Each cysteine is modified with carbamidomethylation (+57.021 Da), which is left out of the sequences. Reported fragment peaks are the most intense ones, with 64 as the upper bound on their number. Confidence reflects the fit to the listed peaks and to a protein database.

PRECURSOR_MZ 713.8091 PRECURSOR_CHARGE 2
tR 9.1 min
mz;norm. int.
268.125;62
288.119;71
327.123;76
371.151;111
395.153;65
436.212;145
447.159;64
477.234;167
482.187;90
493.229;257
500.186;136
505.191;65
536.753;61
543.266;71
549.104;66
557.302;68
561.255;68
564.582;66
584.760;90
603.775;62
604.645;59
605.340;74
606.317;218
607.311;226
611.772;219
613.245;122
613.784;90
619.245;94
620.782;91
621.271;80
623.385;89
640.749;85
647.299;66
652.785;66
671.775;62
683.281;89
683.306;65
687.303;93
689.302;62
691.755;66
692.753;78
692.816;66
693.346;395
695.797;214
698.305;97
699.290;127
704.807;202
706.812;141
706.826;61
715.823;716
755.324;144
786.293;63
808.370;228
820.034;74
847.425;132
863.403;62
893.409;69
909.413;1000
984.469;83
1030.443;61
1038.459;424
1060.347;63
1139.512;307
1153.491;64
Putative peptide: DATTETDSLGSSSR (almost certain, 99%)
PTMs: none | Elemental formula: C54H91N17O28 | Theoretical neutral mass: 1425.6219 Da | Mass error: -12.8 ppm | Share of listed intensity explained: 46% | Backbone bonds with an ion: 9 of 13 | Residues the ladder does not order: D1-A2, S11-R14
Peak assignments: 436.212 is y4, 493.229 is y5, 606.317 is y6, 693.346 is y7, 808.370 is y8, 909.413 is y9, 1038.459 is y10, 1139.512 is y11, 620.782 is y12^2, 288.119 is b3, 619.245 is b6, 561.255 is y11-H2O^2, 611.772 is y12-H2O^2, 647.299 is y13-H2O^2, 371.151 is b4-H2O, 500.186 is b5-H2O, 704.807 is precursor-H2O^2

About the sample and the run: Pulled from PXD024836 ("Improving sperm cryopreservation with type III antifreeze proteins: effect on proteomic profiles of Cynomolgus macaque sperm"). Sample conditions: organism: Macaca fascicularis; material: sperm. The protein sample was treated with trypsin for digestion. MS/MS acquired on timsTOF Pro.